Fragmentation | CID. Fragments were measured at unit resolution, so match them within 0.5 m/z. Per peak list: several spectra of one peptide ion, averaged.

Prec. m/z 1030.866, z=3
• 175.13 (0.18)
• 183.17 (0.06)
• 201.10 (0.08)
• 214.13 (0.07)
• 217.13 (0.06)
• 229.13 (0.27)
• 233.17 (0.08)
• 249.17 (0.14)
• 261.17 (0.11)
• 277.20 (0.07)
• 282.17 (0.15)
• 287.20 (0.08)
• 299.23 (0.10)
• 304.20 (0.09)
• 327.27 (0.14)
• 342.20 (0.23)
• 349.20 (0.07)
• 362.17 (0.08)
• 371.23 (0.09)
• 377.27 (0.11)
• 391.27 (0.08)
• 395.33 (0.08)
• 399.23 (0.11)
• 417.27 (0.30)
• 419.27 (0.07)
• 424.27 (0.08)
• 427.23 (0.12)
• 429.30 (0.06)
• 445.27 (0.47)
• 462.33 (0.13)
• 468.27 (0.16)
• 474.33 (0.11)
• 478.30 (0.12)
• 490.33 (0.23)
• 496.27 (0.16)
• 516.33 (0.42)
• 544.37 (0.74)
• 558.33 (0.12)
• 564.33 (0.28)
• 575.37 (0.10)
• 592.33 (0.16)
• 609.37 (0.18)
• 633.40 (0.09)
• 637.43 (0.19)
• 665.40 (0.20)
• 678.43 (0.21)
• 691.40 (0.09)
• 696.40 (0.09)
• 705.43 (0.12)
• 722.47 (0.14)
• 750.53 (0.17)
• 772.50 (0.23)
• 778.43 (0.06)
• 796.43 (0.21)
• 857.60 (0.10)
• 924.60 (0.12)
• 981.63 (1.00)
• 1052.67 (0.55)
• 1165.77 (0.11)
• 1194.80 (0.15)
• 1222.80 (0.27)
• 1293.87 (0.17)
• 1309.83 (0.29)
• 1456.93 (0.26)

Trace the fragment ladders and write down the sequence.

The precursor at m/z 1030.866 with charge 3+ has a neutral mass of 3089.576 Da.

y ladder as read from the C-terminus, with water plus a proton (19.018) as the base:
y1 175.13: +156.11 = R
y2 304.20: +129.07 = E
y3 417.27: +113.07 = L/I
y4 564.33: +147.06 = F
y5 665.40: +101.07 = T
y6 796.43: +131.03 = M
y7 924.60: +128.17 = K/Q
y8 981.63: +57.03 = G
y9 1052.67: +71.04 = A
y10 1165.77: +113.10 = L/I
y11 1222.80: +57.03 = G
y12 1309.83: +87.03 = S
y13 1456.93: +147.10 = F
End of the y ladder to MH+: 1633.65 = a gap, not read here

b fragments, read from the N-terminus, starting with one proton (1.007):
b2 277.20: +276.19 = a gap that fits E + F, or E + M(+15.99), or L/I + Y (order open)
b? 391.27: +114.07 = a gap consistent with N, or G + G
b? 490.33: +99.06 = V
b? 750.53: +260.20 = a gap that fits E + M, or F + L/I, or L/I + M(+15.99), or P + Y (order open)
b? 1194.80: +444.27 = a gap, not read here
b? 1293.87: +99.07 = V

The complement of y 1456.93 lies 340.79 from b 1293.87: a gap, not read here

These singly charged ions give only part of the sequence: <276.19><114.07>V<260.20><444.27>V<340.79>FSGLAG(K/Q)MTFLER. Leu and Ile weigh the same, so both are written L.

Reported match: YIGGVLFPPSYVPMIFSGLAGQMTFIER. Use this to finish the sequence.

The gap of 276.19 is YI, calculated 276.147.
The gap of 114.07 is GG, calculated 114.043.
The gap of 260.20 is LF, calculated 260.152.
The gap of 444.27 is PPSY, calculated 444.201.
The gap of 340.79 is PMI, calculated 341.177.
Its calculated mass is 3089.576 Da, and the precursor gives 3089.576.

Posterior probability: 99%
Peak identities: 175.13 = y1 +R; 304.20 = y2 +E; 417.27 = y3 +I; 564.33 = y4 +F; 665.40 = y5 +T; 796.43 = y6 +M; 924.60 = y7 +Q; 981.63 = y8 +G; 1052.67 = y9 +A; 1165.77 = y10 +L; 1222.80 = y11 +G; 1309.83 = y12 +S; 1456.93 = y13 +F; 277.20 = b2 +YI; 391.27 = b4 +GG; 490.33 = b5 +V; 750.53 = b7 +LF; 424.27 = b8++ +P; 516.33 = b10++ +PS; 1194.80 = b11 +Y; 1293.87 = b12 +V; 287.20 = y2-NH3; 778.43 = y6-H2O; 249.17 = a2; 462.33 = a5; 722.47 = a7